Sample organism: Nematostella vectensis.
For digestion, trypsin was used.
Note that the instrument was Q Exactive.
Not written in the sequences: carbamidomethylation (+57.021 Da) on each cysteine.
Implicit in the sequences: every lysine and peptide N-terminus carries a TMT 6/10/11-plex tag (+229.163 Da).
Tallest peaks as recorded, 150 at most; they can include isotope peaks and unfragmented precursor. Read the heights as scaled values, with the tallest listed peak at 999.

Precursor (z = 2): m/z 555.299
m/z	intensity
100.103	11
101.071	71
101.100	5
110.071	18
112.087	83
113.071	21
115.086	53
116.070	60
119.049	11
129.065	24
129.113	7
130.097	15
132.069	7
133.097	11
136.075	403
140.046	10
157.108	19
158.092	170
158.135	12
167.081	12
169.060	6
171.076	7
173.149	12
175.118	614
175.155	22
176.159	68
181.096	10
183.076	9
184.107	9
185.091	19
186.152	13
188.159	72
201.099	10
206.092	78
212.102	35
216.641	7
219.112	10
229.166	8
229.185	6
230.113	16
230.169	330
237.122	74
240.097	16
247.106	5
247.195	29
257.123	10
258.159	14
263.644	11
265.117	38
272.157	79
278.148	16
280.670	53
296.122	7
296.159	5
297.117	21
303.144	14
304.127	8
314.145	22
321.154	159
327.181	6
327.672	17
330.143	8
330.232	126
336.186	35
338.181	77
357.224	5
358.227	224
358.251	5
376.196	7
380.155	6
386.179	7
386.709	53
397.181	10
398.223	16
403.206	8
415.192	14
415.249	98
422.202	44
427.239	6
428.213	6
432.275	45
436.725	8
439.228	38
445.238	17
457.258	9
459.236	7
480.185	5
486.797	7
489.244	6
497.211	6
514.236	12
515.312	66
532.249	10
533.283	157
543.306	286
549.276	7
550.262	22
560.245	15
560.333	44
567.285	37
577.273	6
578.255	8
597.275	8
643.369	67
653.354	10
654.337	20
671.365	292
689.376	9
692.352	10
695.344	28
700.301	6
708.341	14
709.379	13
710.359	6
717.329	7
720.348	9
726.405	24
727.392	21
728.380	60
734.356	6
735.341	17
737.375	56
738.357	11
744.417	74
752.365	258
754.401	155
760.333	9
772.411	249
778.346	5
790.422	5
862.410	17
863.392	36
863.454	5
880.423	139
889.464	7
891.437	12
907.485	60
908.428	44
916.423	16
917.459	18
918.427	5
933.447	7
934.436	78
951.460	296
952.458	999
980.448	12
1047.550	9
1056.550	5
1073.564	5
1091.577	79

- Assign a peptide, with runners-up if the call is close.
  QGQQTYR - 0.99

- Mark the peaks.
  101.071 -> Imm-Q, 112.087 -> Imm-R-NH3, 129.113 -> Imm-R, 136.075 -> Imm-Y, 157.108 -> y1-H2O, 158.092 -> y1-NH3, 175.118 -> y1, 212.102 -> internal QT-H2O, 230.113 -> internal QT, 230.169 -> intact tag, 237.122 -> internal TY-CO, 247.106 -> internal TY-H2O, 257.123 -> internal QQ, 265.117 -> internal TY, 314.145 -> internal GQQ, 321.154 -> y2-NH3, 330.232 -> a1, 338.181 -> y2, 358.227 -> b1, 398.223 -> b2-NH3, 415.192 -> internal GQQT, 415.249 -> b2, 422.202 -> y3-NH3, 439.228 -> y3, 515.312 -> a3, 543.306 -> b3, 549.276 -> y4-H2O, 550.262 -> y4-NH3, 567.285 -> y4, 643.369 -> a4, 653.354 -> b4-H2O, 654.337 -> b4-NH3, 671.365 -> b4, 695.344 -> y5, 734.356 -> y6-H2O, 735.341 -> y6-NH3, 744.417 -> a5, 752.365 -> y6, 754.401 -> b5-H2O, 772.411 -> b5, 917.459 -> b6-H2O